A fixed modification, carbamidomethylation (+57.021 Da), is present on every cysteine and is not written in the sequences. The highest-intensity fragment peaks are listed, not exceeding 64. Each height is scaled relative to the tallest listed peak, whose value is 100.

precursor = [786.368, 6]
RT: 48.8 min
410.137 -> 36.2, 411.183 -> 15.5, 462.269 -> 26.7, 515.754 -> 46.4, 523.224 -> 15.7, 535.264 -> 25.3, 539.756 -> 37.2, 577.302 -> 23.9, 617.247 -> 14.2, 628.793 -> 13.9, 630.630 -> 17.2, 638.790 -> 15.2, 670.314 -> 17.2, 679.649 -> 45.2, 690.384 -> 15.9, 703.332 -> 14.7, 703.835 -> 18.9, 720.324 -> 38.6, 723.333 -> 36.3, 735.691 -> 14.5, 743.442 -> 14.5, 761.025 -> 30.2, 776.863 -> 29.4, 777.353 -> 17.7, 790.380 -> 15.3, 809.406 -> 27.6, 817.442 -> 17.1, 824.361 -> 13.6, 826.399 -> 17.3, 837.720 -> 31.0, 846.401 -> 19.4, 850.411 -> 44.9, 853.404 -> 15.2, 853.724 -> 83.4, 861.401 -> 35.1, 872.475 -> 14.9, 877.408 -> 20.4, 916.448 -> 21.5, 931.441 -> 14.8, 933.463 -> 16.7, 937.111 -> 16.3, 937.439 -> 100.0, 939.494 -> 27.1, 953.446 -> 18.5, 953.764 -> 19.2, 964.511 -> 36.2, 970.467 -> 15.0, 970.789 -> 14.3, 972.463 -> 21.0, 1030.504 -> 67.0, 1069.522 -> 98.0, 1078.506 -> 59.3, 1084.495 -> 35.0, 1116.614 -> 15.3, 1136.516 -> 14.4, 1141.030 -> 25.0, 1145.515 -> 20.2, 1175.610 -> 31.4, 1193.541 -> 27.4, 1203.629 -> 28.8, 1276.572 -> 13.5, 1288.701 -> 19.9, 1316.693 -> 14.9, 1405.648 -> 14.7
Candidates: unidentified
Neutral mass: 4712.164 Da

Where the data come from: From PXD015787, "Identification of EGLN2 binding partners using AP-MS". The sample material stems from Homo sapiens. Conditions of this sample: material: cell lysate GST pull-down; extract: GST affinity purification, tryptic peptides. The digesting enzyme was trypsin. Fragment spectra were generated by HCD and measured on Q Exactive.